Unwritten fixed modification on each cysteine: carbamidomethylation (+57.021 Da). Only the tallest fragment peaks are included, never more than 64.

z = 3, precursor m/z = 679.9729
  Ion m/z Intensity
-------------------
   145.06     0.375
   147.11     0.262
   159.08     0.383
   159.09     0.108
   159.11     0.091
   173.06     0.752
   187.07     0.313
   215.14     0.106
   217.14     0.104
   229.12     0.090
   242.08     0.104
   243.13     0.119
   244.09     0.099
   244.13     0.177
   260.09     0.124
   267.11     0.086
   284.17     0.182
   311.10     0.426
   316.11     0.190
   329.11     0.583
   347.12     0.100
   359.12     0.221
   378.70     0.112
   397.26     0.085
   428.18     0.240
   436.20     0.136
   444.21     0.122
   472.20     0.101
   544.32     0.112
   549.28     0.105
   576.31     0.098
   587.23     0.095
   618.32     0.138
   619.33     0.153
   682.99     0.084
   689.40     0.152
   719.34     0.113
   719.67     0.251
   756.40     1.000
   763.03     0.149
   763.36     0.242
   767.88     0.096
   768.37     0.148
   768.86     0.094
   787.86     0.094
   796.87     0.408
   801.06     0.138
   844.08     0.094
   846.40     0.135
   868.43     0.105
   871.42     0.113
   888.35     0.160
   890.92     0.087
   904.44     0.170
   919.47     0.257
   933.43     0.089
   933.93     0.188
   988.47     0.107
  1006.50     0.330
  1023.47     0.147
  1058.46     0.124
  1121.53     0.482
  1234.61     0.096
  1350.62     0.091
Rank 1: [Carbamyl]-ESSVGGEDLDSYPDFLHK
Estimated confidence: 99%
Modifications: carbamylation on the N-terminus; Share of listed intensity explained: 60%; Protein's organism: Homo sapiens; Precursor neutral mass: 2036.897 Da; Order not fixed by the main ion series: G5-D8, P13-D14
Peak annotations:
| m/z | ion |
|---|---|
| 145.06 | a1 |
| 147.11 | y1 |
| 159.08 | internal GE-CO |
| 173.06 | b1 |
| 187.07 | internal GE |
| 229.12 | internal DL |
| 242.08 | b2-H2O |
| 244.09 | internal GGE |
| 244.13 | internal SVG |
| 260.09 | b2 |
| 284.17 | y2 |
| 329.11 | b3-H2O |
| 347.12 | b3 |
| 359.12 | internal GGED |
| 378.70 | y6++ |
| 397.26 | y3 |
| 428.18 | b4-H2O |
| 544.32 | y4 |
| 756.40 | y6 |
| 787.86 | y14-H2O++ |
| 796.87 | y14++ |
| 846.40 | y15++ |
| 919.47 | y7 |
| 933.43 | y17++ |
| 933.93 | y17++ isotope |
| 1006.50 | y8 |
| 1121.53 | y9 |
| 1234.61 | y10 |

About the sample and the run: Organism(s): Homo sapiens. Sample details: strain: U2OS; treatment: hydroxyurea; time: 2 h; extract: His10-SUMO-2 conjugate purification (denaturing). Proteins were subjected to digestion with trypsin. Acquired with HCD fragmentation.